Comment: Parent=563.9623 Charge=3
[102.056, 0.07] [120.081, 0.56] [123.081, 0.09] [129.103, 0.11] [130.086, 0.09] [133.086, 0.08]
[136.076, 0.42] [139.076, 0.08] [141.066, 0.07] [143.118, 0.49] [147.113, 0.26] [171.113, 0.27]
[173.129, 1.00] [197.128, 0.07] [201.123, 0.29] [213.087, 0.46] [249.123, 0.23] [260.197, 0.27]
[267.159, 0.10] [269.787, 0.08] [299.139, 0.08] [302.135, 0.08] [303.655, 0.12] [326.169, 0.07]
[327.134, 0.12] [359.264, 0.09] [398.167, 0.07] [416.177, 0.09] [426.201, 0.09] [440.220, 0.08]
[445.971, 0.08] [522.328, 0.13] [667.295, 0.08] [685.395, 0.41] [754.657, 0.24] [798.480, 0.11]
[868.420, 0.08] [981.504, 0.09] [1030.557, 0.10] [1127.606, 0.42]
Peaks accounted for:
147.113: y1 +K
260.197: y2 +L
359.264: y3 +V
522.328: y4 +Y
685.395: y5 +Y
798.480: y6 +L
201.123: b2 +SI
129.103: y1-H2O
130.086: y1-NH3
173.129: a2
299.139: int(YY-CO)
302.135: int(ATE)
327.134: int(YY)
426.201: int(YYV)
440.220: int(LYY)
102.056: imm(E)
120.081: imm(F)
136.076: imm(Y)
Possible peptides: {"SIFEGGATELYYVLK": "confident"}
Modified residues: none
Formula: C80H120N16O24
Calculated mass: 1688.8661 Da
Explained intensity: 55%
Cleavages seen: 7 of 14
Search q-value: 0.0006

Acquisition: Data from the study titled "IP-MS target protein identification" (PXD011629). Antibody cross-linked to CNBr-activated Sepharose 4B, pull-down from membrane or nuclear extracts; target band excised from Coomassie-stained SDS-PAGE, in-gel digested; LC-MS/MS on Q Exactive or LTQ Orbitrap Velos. Sample details: material: SDS-PAGE gel band of immunoprecipitate; treatment: immunoprecipitation with monoclonal antibody; extract: antibody pull-down, in-gel digest. The digesting enzyme was trypsin. Fragmentation | HCD.